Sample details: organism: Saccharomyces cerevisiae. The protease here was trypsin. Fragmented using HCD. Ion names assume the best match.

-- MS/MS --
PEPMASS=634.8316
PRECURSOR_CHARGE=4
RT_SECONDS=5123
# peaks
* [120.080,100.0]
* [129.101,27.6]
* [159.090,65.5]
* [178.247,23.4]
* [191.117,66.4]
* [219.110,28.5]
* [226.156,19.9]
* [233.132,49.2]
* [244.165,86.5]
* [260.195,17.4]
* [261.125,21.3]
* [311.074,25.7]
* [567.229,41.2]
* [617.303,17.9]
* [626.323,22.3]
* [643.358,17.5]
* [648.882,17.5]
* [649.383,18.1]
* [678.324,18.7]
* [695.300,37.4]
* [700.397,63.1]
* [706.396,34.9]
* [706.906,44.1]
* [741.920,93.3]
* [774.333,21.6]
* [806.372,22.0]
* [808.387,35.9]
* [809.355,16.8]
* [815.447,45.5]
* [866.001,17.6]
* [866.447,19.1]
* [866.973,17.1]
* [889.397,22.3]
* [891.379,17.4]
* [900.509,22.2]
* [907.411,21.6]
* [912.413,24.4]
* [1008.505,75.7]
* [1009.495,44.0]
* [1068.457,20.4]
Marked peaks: 260.20 is y2 +IK | 244.17 is y4^2+ +NI | 648.88 is y11^2+ | 706.40 is y12^2+ +D | 741.92 is y13^2+ +A | 815.45 is y14^2+ +F | 226.16 is b2 +KP | 806.37 is b7 | 907.41 is b8 +T | 129.10 is y1-18 | 889.40 is b8-18 | 120.08 is imm F | 649.38 is y11^2+ M+1
Candidates, best first:
1. KPDYSSQTFADSLRPINENIIK (0.90)
Mods: none | Mass error: +0.1 ppm | Matched intensity: 38% | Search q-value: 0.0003 | Neutral mass: 2535.297 Da